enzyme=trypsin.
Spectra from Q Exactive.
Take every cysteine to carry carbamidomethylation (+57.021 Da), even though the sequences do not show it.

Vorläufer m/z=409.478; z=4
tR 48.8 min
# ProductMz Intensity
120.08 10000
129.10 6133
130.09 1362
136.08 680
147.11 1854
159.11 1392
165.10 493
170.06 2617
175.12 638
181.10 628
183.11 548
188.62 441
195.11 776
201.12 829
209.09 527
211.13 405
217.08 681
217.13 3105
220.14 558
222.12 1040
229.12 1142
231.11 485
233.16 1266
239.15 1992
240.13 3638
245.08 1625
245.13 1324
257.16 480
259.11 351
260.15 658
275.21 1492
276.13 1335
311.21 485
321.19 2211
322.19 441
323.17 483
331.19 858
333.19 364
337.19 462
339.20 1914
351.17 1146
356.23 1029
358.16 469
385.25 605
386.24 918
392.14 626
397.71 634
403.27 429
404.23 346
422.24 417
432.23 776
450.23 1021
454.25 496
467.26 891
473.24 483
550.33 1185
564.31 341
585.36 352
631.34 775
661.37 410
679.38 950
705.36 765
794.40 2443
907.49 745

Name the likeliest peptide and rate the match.
1. QKVQPFLDEFQKK 99%

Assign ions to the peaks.
120.08 b2-H2O(2+), 129.10 y1-H2O, 240.13 b2-NH3, 217.13 int. PF-CO, 794.40 y6, 239.15 b2-H2O, 339.20 b3-NH3, 147.11 y1, 245.08 int. DE, 275.21 y2, 130.09 y1-NH3, 276.13 int. FQ, 245.13 int. PF, 550.33 y4, 229.12 int. LD, 356.23 b3, 679.38 y5, 386.24 y3-NH3, 467.26 b4-NH3, 331.19 y5-H2O(2+), 201.12 int. LD-CO, 907.49 y7, 217.08 int. DE-CO, 397.71 y6(2+), 392.14 int. DEF, 385.25 y3-H2O, 454.25 y7(2+), 473.24 int. PFLD, 257.16 b2, 358.16 int. LDE, 403.27 y3, 661.37 y5-H2O, 404.23 int. FQK, 564.31 b5-NH3

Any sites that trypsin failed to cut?
Missed cleavage count: 2; located after K2 and K12.

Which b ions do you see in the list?
b2 and b3.

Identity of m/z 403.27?
The peak at m/z 403.27 is assigned to y3, which represents the last 3 residues (QKK), charge 1+.

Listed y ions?
y1, y2, y3, y4, y5, y6 and y7.